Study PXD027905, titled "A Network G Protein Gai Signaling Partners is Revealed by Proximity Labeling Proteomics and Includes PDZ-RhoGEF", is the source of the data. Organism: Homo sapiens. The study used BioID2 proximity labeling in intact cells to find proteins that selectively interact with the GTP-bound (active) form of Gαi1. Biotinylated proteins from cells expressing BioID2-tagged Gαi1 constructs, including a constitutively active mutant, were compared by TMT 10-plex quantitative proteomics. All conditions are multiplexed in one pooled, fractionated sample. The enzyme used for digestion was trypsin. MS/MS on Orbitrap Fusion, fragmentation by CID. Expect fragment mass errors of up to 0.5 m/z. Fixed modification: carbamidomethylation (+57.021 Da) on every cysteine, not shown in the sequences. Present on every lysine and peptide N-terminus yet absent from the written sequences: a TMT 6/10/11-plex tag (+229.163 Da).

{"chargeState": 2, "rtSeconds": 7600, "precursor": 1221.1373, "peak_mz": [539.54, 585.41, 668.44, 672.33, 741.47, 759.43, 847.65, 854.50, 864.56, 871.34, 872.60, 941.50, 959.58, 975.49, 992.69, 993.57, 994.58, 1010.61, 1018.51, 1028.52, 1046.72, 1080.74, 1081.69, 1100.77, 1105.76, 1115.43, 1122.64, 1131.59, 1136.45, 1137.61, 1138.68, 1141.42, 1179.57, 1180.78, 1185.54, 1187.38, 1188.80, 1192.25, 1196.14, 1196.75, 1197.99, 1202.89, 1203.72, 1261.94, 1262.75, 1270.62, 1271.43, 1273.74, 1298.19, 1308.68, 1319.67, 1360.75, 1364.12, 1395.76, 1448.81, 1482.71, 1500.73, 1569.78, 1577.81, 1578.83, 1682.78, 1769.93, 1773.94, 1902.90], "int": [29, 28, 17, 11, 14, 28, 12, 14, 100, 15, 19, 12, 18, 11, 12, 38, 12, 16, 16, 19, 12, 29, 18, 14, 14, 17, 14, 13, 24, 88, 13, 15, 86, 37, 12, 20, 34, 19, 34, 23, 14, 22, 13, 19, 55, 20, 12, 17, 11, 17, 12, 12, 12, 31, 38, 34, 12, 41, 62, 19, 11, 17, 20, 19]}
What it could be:
1. LLESSLSSSEGEEPVEYK [99%]
Formula: C101[13C]8H175N21[15N]2O39
Precursor error: -1.1 ppm
Matched intensity: 55%
Backbone bonds with an ion: 13 of 17
Precursor neutral mass: 2440.260 Da
Residues the ladder does not order: L1-E3, P14-V15, Y17-K18
Explained peaks:
y3 +EYK	668.44
y5 +PV	864.56
y6 +E	993.57
y7 +E	1122.64
y8 +G	1179.57
y9 +E	1308.68
y10 +S	1395.76
y11 +S	1482.71
y12 +S	1569.78
y13 +L	1682.78
y14 +S	1769.93
b3 +LLE	585.41
b4 +S	672.33
b5 +S	759.43
b6 +L	872.60
b7 +S	959.58
b8 +S	1046.72
b10 +SE	1262.75
b11 +G	1319.67
b12 +E	1448.81
b13 +E	1577.81
b15 +PV	1773.94
b16 +E	1902.90
y6-H2O	975.49
b5-H2O	741.47
b6-H2O	854.50
b7-H2O	941.50
b8-H2O	1028.52
y6 M+1	994.58
b13 M+1	1578.83